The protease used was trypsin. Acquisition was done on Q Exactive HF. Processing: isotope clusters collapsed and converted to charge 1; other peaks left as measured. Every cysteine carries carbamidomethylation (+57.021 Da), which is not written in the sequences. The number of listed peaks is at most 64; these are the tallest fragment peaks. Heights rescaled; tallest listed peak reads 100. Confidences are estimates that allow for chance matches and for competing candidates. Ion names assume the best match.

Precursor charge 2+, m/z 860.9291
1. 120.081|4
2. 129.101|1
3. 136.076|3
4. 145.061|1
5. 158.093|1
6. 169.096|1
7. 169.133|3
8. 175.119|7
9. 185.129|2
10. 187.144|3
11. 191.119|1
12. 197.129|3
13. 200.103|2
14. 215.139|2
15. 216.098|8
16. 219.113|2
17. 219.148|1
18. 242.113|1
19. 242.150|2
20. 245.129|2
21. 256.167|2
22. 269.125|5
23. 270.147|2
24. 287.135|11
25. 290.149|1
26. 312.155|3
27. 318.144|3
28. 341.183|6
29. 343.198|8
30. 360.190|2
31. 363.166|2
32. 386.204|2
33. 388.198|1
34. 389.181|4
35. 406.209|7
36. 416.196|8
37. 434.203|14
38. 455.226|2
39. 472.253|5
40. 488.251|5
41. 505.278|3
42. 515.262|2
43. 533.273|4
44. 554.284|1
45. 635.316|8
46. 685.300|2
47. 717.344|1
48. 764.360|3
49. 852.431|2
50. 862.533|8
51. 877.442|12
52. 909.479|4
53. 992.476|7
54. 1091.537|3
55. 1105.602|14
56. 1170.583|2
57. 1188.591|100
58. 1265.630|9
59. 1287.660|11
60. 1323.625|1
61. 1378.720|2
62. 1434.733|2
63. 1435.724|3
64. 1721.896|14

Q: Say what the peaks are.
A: 175.119: y1 +R, 472.253: y4 +PAE, 635.316: y5 +Y, 764.360: y6 +E, 877.442: y7 +I, 992.476: y8 +D, 1091.537: y9 +V, 1188.591: y10 +P, 1287.660: y11 +V, 1434.733: y12 +F, 145.061: b2 +SG, 216.098: b3 +A, 287.135: b4 +A, 434.203: b5 +F, 533.273: b6 +V, 158.093: y1-NH3, 455.226: y4-NH3, 1170.583: y10-H2O, 269.125: b4-H2O, 416.196: b5-H2O, 515.262: b6-H2O, 406.209: a5, 505.278: a6, 169.096: int PA, 169.133: int VP-CO, 191.119: int AF-CO, 197.129: int VP, 200.103: int GAA, 219.113: int AF, 290.149: int AAF, 312.155: int PVD, 554.284: int PVDIE, 717.344: int PVDIEY, 120.081: imm. F, 136.076: imm. Y

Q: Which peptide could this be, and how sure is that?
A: SGAAFVPVDIEYPAER
P(correct): 0.99
Not ruled out: none found

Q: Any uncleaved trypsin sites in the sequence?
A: No.

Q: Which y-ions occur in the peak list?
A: y1, y4, y5, y6, y7, y8, y9, y10, y11 and y12.